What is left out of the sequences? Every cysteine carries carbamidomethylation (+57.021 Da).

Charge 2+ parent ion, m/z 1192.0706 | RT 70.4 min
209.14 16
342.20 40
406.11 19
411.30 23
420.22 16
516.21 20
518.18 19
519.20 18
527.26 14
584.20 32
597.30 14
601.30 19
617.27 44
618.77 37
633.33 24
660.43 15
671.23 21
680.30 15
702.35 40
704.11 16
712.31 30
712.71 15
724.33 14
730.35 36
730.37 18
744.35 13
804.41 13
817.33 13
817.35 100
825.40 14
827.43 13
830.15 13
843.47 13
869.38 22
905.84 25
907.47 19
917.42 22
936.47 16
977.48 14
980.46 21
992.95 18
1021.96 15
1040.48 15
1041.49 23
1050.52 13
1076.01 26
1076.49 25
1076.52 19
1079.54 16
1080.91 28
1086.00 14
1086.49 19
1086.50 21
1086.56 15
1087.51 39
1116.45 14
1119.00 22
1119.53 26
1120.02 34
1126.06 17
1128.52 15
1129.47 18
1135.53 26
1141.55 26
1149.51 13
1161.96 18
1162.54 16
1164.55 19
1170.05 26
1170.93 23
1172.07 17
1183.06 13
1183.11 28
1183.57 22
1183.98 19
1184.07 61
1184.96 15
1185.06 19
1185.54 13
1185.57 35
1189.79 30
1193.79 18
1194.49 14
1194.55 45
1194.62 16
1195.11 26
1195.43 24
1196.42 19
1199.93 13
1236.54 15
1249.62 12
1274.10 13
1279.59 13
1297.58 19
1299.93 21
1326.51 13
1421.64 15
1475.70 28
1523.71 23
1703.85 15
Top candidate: VLECDIIKDYAFVHMEDASK
Est. probability: 99%
Modified residues: only the fixed ones; Calculated mass: 2382.1236 Da; Backbone bonds with an ion: 9 of 19; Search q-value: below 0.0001; Precursor neutral mass: 2382.127 Da
Fragment annotation: 342.20 (b3), 420.22 (y4), 617.27 (b5), 680.30 (y6), 702.35 (a6), 730.35 (b6), 817.35 (y7), 1086.00 (y18++), 1086.50 (y18++ 13C), 1086.56 (b9), 1183.06 (p-H2O++), 1183.57 (p-NH3++), 1249.62 (b10), 1279.59 (y11-H2O), 1297.58 (y11), 1523.71 (y13-NH3), 1703.85 (b14)

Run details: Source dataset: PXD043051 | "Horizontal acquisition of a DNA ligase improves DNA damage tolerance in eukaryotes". The biological source of the sample is Adineta vaga. Sample details: material: whole animal soluble protein extract. The proteins underwent trypsin digestion. The experiment used timsTOF Pro as its mass spectrometer.